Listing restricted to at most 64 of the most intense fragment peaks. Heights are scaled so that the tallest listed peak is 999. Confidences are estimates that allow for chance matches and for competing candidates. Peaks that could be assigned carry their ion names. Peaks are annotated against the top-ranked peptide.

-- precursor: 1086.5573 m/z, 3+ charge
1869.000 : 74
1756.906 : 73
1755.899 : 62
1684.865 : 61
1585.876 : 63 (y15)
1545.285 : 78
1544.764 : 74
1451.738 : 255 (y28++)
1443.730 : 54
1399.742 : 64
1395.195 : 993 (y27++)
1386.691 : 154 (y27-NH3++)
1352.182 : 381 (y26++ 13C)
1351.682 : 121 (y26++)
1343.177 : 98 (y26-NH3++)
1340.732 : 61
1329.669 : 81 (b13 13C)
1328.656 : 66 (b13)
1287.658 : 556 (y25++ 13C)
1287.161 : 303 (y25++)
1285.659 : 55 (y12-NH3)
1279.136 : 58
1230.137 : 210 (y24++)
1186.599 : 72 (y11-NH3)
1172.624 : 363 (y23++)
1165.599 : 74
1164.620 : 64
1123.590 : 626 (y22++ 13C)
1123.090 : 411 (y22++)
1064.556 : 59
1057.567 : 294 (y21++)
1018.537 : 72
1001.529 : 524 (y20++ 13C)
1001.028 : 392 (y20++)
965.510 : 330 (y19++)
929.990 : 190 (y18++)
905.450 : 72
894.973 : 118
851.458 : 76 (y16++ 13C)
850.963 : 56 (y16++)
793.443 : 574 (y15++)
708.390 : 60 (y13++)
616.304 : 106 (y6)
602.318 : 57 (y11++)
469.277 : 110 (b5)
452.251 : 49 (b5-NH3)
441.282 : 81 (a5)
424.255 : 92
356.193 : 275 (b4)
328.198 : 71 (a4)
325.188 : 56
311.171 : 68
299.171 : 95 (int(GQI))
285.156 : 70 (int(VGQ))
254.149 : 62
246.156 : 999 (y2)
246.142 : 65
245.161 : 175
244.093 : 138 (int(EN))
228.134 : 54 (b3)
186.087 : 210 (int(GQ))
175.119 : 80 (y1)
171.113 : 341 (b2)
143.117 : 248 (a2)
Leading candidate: AVGQISENDVMLAAASDAVIVGFQVRPSADAR 0.99
Monoisotopic mass: 3256.6510 Da; Error: -0.3 ppm; Backbone bonds with an ion: 20 of 31; Source protein: Translation initiation factor IF-2 (infB, A0A2D3LIT6); Neutral mass: 3256.650 Da; Residues the ladder does not order: A1-V2, A15-S16, A18-V19, I20-V21, G22-R26, P27-D30

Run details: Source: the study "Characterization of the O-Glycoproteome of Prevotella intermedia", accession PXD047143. The sample comes from Prevotella intermedia ATCC 25611 = DSM 20706. Sample conditions: strain: ATCC 25611. The digest was prepared with trypsin. Tandem mass spectra were obtained on Orbitrap Fusion Lumos.